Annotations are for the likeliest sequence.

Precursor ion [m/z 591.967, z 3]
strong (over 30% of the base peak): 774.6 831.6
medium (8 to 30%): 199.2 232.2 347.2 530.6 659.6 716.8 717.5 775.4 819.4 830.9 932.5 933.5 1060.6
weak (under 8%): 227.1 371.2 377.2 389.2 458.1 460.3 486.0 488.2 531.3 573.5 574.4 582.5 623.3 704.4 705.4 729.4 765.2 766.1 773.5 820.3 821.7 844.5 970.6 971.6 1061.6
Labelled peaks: 232.2 -> y2 +GR, 347.2 -> y3 +D, 704.4 -> y6 +IED, 819.4 -> y7 +D, 932.5 -> y8 +I, 1060.6 -> y9 +K, 530.6 -> y9(2+), 659.6 -> y12(2+) +TGV, 716.8 -> y13(2+) +D, 774.6 -> y14(2+) +D, 830.9 -> y15(2+) +I, 227.1 -> b2 +II, 199.2 -> a2, 820.3 -> y7 M+1, 933.5 -> y8 M+1, 1061.6 -> y9 M+1
Peptide call: IIDDTGVKIDIEDDGR, firm, 99%
PTMs: none | Molecular formula: C74H124N20O30 | Monoisotopic mass: 1772.8792 Da | Intensity explained: 63% | Neutral mass: 1772.879 Da

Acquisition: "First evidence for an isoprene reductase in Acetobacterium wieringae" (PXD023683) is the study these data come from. Conditions of this sample: organism: enrichment culture (Acetobacterium wieringae and Comamonas sp.); material: cells; medium: H2/bicarbonate minimal medium; treatment: no isoprene; time: 10 days. Digest: trypsin. Measured on Orbitrap Fusion Lumos (HCD). Fragment m/z values are accurate only to about 0.5.